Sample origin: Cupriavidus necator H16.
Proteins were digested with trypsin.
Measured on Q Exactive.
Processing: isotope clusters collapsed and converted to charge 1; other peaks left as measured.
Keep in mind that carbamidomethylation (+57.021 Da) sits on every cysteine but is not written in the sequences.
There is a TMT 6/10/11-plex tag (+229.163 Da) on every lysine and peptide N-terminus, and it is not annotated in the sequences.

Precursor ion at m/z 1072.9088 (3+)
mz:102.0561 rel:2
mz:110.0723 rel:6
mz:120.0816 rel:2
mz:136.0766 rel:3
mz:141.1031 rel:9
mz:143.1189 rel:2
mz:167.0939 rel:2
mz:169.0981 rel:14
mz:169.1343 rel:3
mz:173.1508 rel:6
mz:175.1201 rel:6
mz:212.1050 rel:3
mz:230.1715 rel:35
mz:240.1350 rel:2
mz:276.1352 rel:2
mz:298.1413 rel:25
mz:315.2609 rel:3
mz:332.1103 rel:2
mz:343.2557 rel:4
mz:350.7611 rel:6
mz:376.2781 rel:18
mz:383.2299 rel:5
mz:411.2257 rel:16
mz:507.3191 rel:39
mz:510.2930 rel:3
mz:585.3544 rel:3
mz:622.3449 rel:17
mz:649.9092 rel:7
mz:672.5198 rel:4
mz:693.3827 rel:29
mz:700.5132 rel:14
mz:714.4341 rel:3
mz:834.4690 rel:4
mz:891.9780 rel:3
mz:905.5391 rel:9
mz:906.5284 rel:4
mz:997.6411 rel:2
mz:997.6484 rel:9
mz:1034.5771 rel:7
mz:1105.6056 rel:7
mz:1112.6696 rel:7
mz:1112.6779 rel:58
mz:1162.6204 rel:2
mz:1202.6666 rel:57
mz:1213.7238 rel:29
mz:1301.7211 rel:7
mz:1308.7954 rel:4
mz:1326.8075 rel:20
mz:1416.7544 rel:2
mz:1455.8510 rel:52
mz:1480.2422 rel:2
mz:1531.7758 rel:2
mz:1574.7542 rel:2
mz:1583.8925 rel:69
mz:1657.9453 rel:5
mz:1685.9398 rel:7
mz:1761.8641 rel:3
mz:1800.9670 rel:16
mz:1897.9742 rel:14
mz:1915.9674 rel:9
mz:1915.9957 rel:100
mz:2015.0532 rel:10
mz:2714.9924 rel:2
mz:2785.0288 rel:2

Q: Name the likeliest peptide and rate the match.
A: LKPAEDTLEETDDVPAEIVADMK (high, 99%)

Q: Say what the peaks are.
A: b13 at 1916.00, y9 at 1202.67, b9 at 1455.85, y2 at 507.32, intact tag at 230.17, y4 at 693.38, b7 at 1213.72, int(PAE) at 298.14, b8 at 1326.81, y1 at 376.28, y3 at 622.34, int(PAEI) at 411.23, b12 at 1800.97, b13-H2O at 1897.97, int(PA) at 169.10, b2 at 700.51, b14 at 2015.05, y6 at 905.54, int(PA-CO) at 141.10, y8 at 1105.61, y7 at 1034.58, b11 at 1685.94, y10 at 1301.72, b6 at 1112.67, b2++ at 350.76, a11 at 1657.95, b1 at 343.26, b11-H2O++ at 834.47, b8-H2O at 1308.80, a2 at 672.52, int(PAEIV) at 510.29, a1 at 315.26, y14 at 1761.86, b12-H2O++ at 891.98, y11 at 1416.75, y12 at 1531.78, int(TDD) at 332.11, E immonium at 102.06, b5 at 997.64